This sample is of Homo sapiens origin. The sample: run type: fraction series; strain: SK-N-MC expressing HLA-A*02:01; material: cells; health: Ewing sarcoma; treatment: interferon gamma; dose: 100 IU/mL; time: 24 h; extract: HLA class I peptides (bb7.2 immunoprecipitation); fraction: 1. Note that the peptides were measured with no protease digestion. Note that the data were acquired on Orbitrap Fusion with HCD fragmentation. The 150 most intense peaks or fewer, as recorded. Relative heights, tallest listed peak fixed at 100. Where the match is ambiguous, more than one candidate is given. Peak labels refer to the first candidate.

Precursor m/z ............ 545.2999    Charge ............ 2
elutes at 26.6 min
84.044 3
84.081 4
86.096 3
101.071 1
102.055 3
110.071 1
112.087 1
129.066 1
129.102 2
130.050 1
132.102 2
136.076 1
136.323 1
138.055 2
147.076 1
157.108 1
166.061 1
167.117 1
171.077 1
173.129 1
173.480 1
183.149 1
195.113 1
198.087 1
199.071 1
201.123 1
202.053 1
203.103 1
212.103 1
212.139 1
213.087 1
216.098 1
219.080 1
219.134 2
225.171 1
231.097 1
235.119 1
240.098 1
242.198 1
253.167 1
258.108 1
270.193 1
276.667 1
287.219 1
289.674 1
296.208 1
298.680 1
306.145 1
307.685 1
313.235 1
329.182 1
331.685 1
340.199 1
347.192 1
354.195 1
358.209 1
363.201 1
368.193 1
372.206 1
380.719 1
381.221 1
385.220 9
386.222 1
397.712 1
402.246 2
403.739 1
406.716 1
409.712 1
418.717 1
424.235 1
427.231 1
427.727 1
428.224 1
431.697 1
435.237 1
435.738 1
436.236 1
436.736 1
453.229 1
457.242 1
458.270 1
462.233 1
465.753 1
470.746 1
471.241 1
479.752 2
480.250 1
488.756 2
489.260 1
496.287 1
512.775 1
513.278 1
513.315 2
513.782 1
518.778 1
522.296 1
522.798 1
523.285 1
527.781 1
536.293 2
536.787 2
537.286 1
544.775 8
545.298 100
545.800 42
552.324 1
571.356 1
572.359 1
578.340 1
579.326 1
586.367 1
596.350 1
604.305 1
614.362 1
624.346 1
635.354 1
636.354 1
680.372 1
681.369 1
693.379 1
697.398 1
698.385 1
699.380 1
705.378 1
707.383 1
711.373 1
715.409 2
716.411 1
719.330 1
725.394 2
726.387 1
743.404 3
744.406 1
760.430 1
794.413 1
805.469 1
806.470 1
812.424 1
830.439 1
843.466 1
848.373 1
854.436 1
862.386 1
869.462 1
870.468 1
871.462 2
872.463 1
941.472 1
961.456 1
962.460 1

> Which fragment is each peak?
- imm. E-H2O, 84.044
- imm. K-NH3, 84.081
- imm. L/I, 86.096
- imm. Q, 101.071
- imm. E, 102.055
- imm. R-NH3, 112.087
- y1, 132.102
- int. QS-H2O, 198.087
- y2-H2O, 201.123
- int. TE-CO, 203.103
- int. TE-H2O, 213.087
- int. QS, 216.098
- y2, 219.134
- int. TE, 231.097
- int. EQ-H2O, 240.098
- a2, 242.198
- b2-NH3, 253.167
- int. EQ, 258.108
- b2, 270.193
- b5-H2O^2+, 298.680
- b5^2+, 307.685
- y3-H2O, 329.182
- y3, 347.192
- b6-H2O^2+, 363.201
- b3-NH3, 368.193
- b6^2+, 372.206
- b3, 385.220
- b3 iso1, 386.222
- b7-H2O^2+, 427.231
- b7-NH3^2+, 427.727
- b7-NH3^2+ iso1, 428.224
- b7^2+, 436.236
- b7^2+ iso1, 436.736
- b8-H2O^2+, 470.746
- b8-NH3^2+, 471.241
- b8^2+, 479.752
- b8^2+ iso1, 480.250
- b4-NH3, 496.287
- b4, 513.315
- precursor-H2O^2+, 536.293
- precursor-NH3^2+, 536.787
- precursor-NH3^2+ iso1, 537.286
- precursor^2+, 545.298
- precursor^2+ iso1, 545.800
- a5, 586.367
- b5-H2O, 596.350
- b5, 614.362
- y6, 705.378
- a6, 715.409
- a6 iso1, 716.411
- b6-H2O, 725.394
- b6, 743.404
- b6 iso1, 744.406
- a7, 843.466
- b7-NH3, 854.436
- b7, 871.462
- b7 iso1, 872.463
- b8-NH3, 941.472

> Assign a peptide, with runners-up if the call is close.
RLDKTEQSL
Estimated probability: 0.99

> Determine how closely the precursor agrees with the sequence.
A theoretical m/z of 545.2986 puts the error at +2.4 ppm.

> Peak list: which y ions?
y1, y2, y3 and y6.

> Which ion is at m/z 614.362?
m/z 614.362 is assigned as b5, that is, the first 5 residues (RLDKT), charge 1+.